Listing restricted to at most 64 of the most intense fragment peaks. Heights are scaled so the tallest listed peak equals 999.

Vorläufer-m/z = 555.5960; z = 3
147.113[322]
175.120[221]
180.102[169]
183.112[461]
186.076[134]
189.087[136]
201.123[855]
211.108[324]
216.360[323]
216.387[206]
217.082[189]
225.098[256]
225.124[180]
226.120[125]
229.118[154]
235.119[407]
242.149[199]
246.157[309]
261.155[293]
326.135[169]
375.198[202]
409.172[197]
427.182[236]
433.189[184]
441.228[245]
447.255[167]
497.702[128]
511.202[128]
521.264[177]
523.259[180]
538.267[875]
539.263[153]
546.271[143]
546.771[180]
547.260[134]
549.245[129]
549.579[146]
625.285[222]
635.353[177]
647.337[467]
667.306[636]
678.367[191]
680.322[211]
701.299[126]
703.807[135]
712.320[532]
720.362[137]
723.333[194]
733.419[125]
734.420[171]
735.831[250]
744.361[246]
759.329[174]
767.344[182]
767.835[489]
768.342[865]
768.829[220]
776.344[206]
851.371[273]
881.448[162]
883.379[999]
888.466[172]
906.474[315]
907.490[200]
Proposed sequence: IQSSHNFQM[+15.9949]ESVNK [99%]
Modifications: oxidation on M9; Chemical formula: C69H109N21O25S; Theoretical neutral mass: 1663.7624 Da; Explained intensity: 23%; Cleavages seen: 7 of 13; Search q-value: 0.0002; Protein: Golgi membrane protein 1 (GOLM1, A0AAA9SKW7); Location: 154-167; Protein's organism: Bos taurus
Ion assignments: 147.113 (y1); 225.124 (b2-NH3); 242.149 (b2); 261.155 (y2); 447.255 (y4); 625.285 (y10^2); 703.807 (y12-NH3^2); 712.320 (y12^2); 723.333 (y6); 767.344 (y13-H2O^2); 767.835 (y13-NH3^2); 768.342 (y13-NH3^2 isotope); 776.344 (y13^2)

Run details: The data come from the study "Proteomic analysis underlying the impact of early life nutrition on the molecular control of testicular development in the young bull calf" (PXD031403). The biological material was derived from Bos taurus. Proteins were subjected to digestion with trypsin. Acquisition: HCD on Q Exactive.